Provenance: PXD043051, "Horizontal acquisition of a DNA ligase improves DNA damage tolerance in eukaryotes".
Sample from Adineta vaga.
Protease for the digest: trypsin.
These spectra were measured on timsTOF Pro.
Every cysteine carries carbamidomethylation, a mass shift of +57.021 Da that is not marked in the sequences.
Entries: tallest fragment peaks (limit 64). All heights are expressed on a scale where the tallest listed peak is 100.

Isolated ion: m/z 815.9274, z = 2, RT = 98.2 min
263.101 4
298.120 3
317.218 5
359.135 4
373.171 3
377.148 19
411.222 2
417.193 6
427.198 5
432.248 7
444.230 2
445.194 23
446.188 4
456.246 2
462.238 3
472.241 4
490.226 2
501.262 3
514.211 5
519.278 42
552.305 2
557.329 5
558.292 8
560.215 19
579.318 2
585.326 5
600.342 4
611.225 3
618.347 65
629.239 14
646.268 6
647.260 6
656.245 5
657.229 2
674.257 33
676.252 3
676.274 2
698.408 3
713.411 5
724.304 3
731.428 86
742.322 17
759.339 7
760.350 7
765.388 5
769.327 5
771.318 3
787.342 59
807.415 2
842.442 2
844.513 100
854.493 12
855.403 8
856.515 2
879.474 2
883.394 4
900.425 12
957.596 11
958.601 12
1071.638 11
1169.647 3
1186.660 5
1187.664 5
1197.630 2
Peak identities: 844.513 y8 | 731.428 y7 | 618.347 y6 | 787.342 b6 | 519.278 y5 | 674.257 b5 | 445.194 b3 | 377.148 internal FDN | 560.215 b4 | 900.425 b7 | 958.601 y9 13C | 1071.638 y10 | 957.596 y9 | 432.248 y4 | 417.193 a3 | 585.326 y11-NH3++ | 769.327 b6-H2O | 317.218 y3 | 656.245 b5-H2O | 1187.664 y11 13C | 713.411 y7-H2O | 1186.660 y11 | 883.394 b7-NH3 | 263.101 internal FD | 600.342 y6-H2O | 1169.647 y11-NH3 | 298.120 b2 | 373.171 internal SDGL | 501.262 y5-H2O | 657.229 b5-NH3 | 456.246 internal DNII | 490.226 internal FDNI | 807.415 parent-NH3++
Rank 1: [Gln->pyro-Glu]-QWFDNIIIVSDGLK
ID confidence: 99%
Molecular formula: C77H115N17O22 | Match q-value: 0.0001 | Neutral mass: 1629.840 Da